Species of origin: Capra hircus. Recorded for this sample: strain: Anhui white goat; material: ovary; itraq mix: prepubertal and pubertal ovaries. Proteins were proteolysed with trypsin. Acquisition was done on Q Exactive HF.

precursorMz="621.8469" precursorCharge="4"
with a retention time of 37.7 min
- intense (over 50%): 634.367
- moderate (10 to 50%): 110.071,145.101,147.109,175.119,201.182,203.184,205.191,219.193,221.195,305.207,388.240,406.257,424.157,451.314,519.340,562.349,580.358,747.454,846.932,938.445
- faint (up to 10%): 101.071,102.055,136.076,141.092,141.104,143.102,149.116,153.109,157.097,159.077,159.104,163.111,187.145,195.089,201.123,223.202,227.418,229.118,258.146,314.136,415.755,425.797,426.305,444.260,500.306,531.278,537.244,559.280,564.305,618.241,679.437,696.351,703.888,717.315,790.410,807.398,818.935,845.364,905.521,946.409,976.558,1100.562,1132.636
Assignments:
- 634.367: b3+
- 580.358: y2+
- 110.071: imm H
- 451.314: y1+
- 406.257: b1+
- 846.932: b14++
- 747.454: b4+
- 388.240: y4-NH3++
- 424.157: int HGDN
- 519.340: b2+
- 562.349: y2-H2O+
- 102.055: imm E
- 229.118: int LD
- 905.521: b6+
- 790.410: y12++
- 201.123: int LD-CO
- 195.089: int GH
- 679.437: y3+
- 1132.636: b9+
- 157.097: int VG
- 976.558: b7+
- 159.077: int TG
- 818.935: y13++
- 703.888: b11++
Interpretation: [iTRAQ8plex]-TLDLTGAVGHHGDNLVEK[iTRAQ8plex] (99%)
Mods: an iTRAQ 8-plex tag on the N-terminus and an iTRAQ 8-plex tag on K18; Mass error: -0.3 ppm; Explained intensity: 52%; Cleavages seen: 13 of 17; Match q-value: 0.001; Measured neutral mass: 2483.358 Da; Residues whose order the peaks leave open: V8-G9, G12-N14